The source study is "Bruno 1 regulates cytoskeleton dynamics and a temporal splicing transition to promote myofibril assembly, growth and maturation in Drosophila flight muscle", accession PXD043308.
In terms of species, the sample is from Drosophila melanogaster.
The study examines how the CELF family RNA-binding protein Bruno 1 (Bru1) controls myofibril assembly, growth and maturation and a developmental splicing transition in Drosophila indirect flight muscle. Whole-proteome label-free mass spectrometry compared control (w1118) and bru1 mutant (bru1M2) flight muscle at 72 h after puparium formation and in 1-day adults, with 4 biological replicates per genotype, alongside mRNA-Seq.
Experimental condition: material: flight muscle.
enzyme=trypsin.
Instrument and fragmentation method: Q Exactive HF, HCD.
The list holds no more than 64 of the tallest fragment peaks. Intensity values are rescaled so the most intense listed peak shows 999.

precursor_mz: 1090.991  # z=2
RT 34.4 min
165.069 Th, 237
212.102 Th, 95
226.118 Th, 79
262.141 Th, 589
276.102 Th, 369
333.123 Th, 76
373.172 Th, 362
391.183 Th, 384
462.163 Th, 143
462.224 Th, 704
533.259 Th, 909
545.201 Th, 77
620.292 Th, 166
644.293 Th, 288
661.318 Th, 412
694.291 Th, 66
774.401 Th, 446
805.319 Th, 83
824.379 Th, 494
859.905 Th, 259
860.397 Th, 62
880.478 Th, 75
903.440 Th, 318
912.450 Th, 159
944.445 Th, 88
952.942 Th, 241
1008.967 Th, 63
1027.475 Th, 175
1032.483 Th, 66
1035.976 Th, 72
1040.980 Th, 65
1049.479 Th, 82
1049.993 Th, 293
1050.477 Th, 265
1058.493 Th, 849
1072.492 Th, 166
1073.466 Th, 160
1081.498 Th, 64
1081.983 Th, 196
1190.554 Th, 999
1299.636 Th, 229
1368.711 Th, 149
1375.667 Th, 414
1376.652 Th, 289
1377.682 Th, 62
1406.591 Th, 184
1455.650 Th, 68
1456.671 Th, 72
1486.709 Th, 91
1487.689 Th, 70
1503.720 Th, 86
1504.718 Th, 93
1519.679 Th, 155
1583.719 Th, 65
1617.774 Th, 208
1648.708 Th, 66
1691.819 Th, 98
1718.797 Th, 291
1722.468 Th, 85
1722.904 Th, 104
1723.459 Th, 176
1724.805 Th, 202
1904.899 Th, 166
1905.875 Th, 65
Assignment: M(+15.99)QGETNQK(+58.01)TGEELQAAEDK
Estimated confidence: moderate
Other candidates: none in contention
Neutral mass: 2179.967 Da
Peak labels:
m/z 262.141: y2
m/z 391.183: y3
m/z 462.224: y4
m/z 533.259: y5
m/z 661.318: y6
m/z 774.401: y7
m/z 903.440: y8
m/z 1032.483: y9
m/z 1190.554: y11
m/z 1376.652: y12
m/z 1504.718: y13
m/z 860.397: y15^2
m/z 1905.875: y17
m/z 276.102: b2
m/z 333.123: b3
m/z 462.163: b4
m/z 805.319: b7
m/z 1648.708: b14
m/z 373.172: y3-H2O
m/z 644.293: y6-NH3
m/z 1072.492: y10-NH3
m/z 1486.709: y13-H2O
m/z 1487.689: y13-NH3
m/z 944.445: y17-H2O^2
m/z 1008.967: y18-NH3^2
m/z 212.102: b2-CH4SO
m/z 545.201: b5-H2O
m/z 1081.983: parent-H2O^2